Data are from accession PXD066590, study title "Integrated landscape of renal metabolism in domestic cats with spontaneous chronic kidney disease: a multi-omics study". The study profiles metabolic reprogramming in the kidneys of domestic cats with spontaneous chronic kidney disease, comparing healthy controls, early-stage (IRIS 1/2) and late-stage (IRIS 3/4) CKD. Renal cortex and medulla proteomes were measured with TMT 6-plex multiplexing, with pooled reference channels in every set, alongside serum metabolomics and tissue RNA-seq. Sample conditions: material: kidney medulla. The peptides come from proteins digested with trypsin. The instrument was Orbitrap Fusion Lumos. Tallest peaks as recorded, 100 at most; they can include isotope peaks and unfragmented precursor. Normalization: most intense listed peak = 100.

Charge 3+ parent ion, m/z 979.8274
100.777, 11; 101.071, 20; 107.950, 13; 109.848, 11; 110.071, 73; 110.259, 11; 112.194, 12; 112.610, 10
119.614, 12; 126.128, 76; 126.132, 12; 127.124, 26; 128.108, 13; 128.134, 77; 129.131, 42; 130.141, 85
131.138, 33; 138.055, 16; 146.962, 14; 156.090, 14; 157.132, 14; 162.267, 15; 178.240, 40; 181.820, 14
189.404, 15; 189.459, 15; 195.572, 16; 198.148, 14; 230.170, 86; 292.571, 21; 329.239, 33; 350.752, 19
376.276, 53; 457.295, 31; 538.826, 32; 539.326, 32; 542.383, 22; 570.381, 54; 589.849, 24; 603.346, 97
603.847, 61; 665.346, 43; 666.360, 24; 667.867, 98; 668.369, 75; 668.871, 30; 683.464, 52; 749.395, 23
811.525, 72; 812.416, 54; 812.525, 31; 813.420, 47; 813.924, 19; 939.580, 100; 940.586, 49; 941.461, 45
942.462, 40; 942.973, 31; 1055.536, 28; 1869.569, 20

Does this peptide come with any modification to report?
Yes. Modification list: a TMT 6/10/11-plex tag on the N-terminus, carbamidomethylation on C17 and a TMT 6/10/11-plex tag on K19.

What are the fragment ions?
- 376.28: y1
- 665.35: y3
- 812.42: y4
- 941.46: y5
- 329.24: b1
- 457.30: b2
- 570.38: b3
- 683.46: b4
- 811.53: b5
- 939.58: b6
- 538.83: b7++
- 603.35: b8++
- 667.87: b9++
- 749.40: b10++
- 542.38: a3
- 101.07: imm Q
- 110.07: imm H
- 230.17: whole tag
- 126.13: reporter ion
- 126.13: reporter ion
- 127.12: reporter ion
- 128.13: reporter ion
- 129.13: reporter ion
- 130.14: reporter ion
- 131.14: reporter ion
- 539.33: b7++ M+1
- 603.85: b8++ M+1
- 668.37: b9++ M+1
- 668.87: b9++ M+2
- 812.53: b5 M+1
- 813.42: y4 M+1
- 940.59: b6 M+1
- 942.46: y5 M+1

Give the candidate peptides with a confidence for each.
1) (+229.16)-VQLLQQHEEYQEELEFC(+57.02)EK(+229.16) - 0.99

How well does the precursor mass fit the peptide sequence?
Error -1.0 ppm vs. calculated m/z 979.8283.